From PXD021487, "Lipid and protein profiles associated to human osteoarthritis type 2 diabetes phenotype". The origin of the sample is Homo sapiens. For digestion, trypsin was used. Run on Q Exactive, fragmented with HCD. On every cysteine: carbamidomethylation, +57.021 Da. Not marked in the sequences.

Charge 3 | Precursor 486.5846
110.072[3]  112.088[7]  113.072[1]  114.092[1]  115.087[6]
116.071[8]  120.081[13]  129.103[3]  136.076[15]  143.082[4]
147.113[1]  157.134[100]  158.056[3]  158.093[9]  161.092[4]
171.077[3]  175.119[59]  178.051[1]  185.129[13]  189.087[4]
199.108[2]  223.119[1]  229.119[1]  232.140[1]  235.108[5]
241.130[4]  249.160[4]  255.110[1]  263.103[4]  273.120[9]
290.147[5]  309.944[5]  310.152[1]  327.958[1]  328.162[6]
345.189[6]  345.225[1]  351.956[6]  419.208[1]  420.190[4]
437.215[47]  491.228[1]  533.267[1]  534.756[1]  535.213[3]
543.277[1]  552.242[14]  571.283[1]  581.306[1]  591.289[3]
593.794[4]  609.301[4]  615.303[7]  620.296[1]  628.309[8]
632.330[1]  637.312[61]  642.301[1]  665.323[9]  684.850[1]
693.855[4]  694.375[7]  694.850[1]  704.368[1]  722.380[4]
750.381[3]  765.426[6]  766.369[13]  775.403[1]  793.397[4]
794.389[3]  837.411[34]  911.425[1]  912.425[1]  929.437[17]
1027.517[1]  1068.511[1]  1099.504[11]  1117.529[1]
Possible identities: {"AISTRYTLDFDR": "firm"}
Calculated mass: 1456.7310 Da; Bond coverage: 11 of 11; Source protein: Aggrecan core protein (ACAN, P16112); Position in protein: 159-170; Stretches of unproven order: none
Peak assignments: 112.088 (imm. R-NH3), 120.081 (imm. F), 136.076 (imm. Y), 157.134 (a2+), 158.093 (y1-NH3+), 161.092 (internal-ST-CO), 171.077 (internal-ST-H2O), 175.119 (y1+), 185.129 (b2+), 189.087 (internal-ST), 229.119 (internal-LD), 235.108 (internal-DF-CO), 263.103 (internal-DF), 273.120 (y2-NH3+), 290.147 (y2+), 345.189 (internal-STR), 419.208 (y3-H2O+), 420.190 (y3-NH3+), 437.215 (y3+), 534.756 (y8-NH3++), 535.213 (y4-NH3+), 543.277 (y8++), 552.242 (y4+), 593.794 (y9++), 628.309 (y10-H2O++), 637.312 (y10++), 665.323 (y5+), 684.850 (y11-H2O++), 693.855 (y11++), 766.369 (y6+), 911.425 (y7-H2O+), 912.425 (y7-H2O+ isotope), 929.437 (y7+), 1068.511 (y8-NH3+)